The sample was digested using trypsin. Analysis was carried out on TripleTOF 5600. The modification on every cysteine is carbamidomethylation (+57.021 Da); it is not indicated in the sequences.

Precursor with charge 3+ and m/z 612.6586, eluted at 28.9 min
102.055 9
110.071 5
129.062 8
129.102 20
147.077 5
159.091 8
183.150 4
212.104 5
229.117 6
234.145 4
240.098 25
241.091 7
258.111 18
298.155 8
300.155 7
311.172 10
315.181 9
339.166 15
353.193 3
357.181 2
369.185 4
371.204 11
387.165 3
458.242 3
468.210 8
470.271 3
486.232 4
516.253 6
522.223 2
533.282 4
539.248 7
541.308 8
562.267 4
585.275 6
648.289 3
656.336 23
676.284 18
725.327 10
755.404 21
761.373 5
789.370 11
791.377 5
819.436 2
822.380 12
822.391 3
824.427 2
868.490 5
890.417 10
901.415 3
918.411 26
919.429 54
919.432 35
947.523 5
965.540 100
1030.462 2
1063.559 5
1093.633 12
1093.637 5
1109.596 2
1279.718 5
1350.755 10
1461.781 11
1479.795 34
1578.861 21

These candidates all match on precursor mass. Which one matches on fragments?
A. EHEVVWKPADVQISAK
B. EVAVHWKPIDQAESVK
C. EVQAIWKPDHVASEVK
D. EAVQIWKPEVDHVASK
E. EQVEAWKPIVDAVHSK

Selected: E, EQVEAWKPIVDAVHSK. The number of matched b and y ions is 0 for A, 3 for B, 5 for C, 6 for D and 15 for E.

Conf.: 99%
Ions assigned:
102.055 a1
110.071 imm(H)
129.102 y1-H2O
159.091 imm(W)
229.117 int VE
234.145 y2
240.098 b2-H2O
258.111 b2
300.155 int VEA
315.181 int WK
339.166 b3-H2O
353.193 y3-H2O
357.181 b3
371.204 y3
387.165 int EAW
468.210 b4-H2O
470.271 y4
486.232 int VEAW
539.248 b5-H2O
541.308 y5
656.336 y6
725.327 b6-H2O
755.404 y7
868.490 y8
947.523 y9-H2O
965.540 y9
1063.559 b9-H2O
1093.637 y10
1279.718 y11
1350.755 y12
1461.781 y13-H2O
1479.795 y13
1578.861 y14